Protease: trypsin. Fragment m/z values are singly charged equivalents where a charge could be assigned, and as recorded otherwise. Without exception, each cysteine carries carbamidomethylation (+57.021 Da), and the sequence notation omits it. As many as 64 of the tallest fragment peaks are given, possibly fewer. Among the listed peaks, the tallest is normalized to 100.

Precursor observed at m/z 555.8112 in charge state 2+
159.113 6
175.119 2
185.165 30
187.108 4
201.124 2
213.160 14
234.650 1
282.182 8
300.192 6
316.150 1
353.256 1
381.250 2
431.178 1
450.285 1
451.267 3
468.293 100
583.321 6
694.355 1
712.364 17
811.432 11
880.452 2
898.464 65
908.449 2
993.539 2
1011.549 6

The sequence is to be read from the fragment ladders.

A neutral mass of 1109.608 Da follows from the precursor at m/z 555.8112 with charge 2+.

Start at 19.018 (water plus a proton) and follow the y series from the C-terminus:
y1 175.119: +156.101 = R
y? 468.293: +293.174 = maybe H + R; order not shown
y? 583.321: +115.028 = D
y? 712.364: +129.043 = E
y? 811.432: +99.068 = V
y? 898.464: +87.032 = S
y? 1011.549: +113.085 = L/I
Whole peptide (MH+) minus the last y ion: 99.07 = V

b ladder as read from the N-terminus, with a proton (1.007) as the base:
b2 213.160: +212.153 = maybe L/I + V; order not shown
b3 300.192: +87.032 = S

What the steps support is VLSVED[gap 293.174]R; they leave the rest open. Read L as L or I.

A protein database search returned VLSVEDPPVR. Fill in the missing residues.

- PPV: calculated 293.174, observed 293.174
Whole peptide: calculated 1109.608 Da, measured 1109.608.

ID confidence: confident, 99%
Fragment assignments:
| m/z | ion |
|---|---|
| 468.293 | y4 |
| 898.464 | y8 |
| 185.165 | a2 |
| 712.364 | y6 |
| 213.160 | b2 |
| 811.432 | y7 |
| 282.182 | b3-H2O |
| 159.113 | internal SV-CO |
| 1011.549 | y9 |
| 583.321 | y5 |
| 300.192 | b3 |
| 187.108 | internal SV |
| 451.267 | y4-NH3 |
| 381.250 | b4-H2O |
| 880.452 | y8-H2O |
| 201.124 | internal LS |
| 175.119 | y1 |
| 993.539 | y9-H2O |
| 316.150 | internal SVE |
| 431.178 | internal SVED |
| 694.355 | y6-H2O |
| 450.285 | y4-H2O |